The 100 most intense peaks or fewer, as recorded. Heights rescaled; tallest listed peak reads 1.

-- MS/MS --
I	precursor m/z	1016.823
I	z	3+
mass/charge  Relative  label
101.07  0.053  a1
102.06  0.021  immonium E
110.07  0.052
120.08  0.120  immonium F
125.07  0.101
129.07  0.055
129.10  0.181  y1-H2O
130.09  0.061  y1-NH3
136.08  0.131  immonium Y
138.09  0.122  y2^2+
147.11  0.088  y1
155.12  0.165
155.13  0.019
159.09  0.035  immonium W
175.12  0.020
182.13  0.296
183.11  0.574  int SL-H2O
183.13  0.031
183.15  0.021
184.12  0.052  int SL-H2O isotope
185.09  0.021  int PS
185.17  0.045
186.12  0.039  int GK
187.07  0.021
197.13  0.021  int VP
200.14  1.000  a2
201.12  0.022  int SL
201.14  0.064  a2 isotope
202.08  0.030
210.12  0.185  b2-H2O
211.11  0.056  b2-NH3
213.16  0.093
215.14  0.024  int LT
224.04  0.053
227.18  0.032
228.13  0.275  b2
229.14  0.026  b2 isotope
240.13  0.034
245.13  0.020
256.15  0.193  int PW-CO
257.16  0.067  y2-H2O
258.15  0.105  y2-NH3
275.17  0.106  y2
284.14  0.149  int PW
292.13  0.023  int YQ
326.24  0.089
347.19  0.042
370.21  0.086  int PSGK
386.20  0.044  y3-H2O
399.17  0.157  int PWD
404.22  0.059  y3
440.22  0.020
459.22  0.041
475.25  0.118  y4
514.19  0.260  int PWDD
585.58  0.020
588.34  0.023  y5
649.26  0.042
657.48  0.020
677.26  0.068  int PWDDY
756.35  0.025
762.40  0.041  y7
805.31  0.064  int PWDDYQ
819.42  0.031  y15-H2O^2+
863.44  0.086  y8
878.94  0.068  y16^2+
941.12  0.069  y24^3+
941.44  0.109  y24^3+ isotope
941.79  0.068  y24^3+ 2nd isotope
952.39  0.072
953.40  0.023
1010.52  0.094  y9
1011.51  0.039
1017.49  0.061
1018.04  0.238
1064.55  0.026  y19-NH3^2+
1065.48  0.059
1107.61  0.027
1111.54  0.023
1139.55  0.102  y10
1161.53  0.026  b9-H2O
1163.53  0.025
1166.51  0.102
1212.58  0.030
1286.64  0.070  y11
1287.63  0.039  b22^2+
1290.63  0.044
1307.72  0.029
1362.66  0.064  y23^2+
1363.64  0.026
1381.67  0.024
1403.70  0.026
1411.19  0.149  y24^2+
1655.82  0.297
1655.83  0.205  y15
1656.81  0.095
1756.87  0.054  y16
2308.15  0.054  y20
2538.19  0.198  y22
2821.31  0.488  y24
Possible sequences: {"QVPWDDYQFLTPSGKFEFTSSLAEQK": 0.99}
Modifications: none; Calculated monoisotopic mass: 3047.4553 Da; Matched intensity: 72%; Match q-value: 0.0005; Protein match: Probable oxidoreductase YyaE (yyaE, P37519); Species: Bacillus subtilis; Neutral mass: 3047.447 Da; Order not fixed by the main ion series: Q1-V2, Y7-L10, P12-K15

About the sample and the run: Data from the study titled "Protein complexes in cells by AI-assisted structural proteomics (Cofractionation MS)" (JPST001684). organism=Bacillus subtilis subsp. subtilis str. 168. Peptides were generated by digestion with trypsin. Mass spectrometer used: Q Exactive.